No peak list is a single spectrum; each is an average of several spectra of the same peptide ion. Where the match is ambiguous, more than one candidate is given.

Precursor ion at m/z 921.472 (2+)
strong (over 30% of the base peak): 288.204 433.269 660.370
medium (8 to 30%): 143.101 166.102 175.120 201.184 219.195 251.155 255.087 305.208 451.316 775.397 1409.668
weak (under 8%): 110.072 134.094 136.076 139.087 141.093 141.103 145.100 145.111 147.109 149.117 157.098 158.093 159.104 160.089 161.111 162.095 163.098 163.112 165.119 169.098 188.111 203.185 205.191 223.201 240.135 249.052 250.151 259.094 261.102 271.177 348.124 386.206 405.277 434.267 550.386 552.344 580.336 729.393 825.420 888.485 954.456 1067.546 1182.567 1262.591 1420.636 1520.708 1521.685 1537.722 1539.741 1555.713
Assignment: (itraq8)-QFMNELN(deam)SGLDLR
Confidence: high
Alternative assignments: none close
PTMs: an iTRAQ 8-plex tag on the N-terminus and deamidation on N7
Theoretical neutral mass: 1840.9296 Da
Intensity explained: 53%
Order not shown by the fragments: M3-N4, S8-D11
Fragment ions: 288.20: y(2), 660.37: y(6), 433.27: b(1), 175.12: y(1), 775.40: y(7), 305.21: tag ion, 1409.67: y(12), 580.34: b(2), 1182.57: b(7), 954.46: b(5), 1537.72: b(11)-17, 271.18: y(2)-17, 552.34: a(2), 1262.59: y(11), 888.49: y(8), 1067.55: b(6), 405.28: a(1), 158.09: y(1)-17, 434.27: b(1) isotope, 386.21: y(3)-17, 825.42: b(4)

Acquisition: Origin (species): Escherichia coli. Note that fragmentation was by HCD.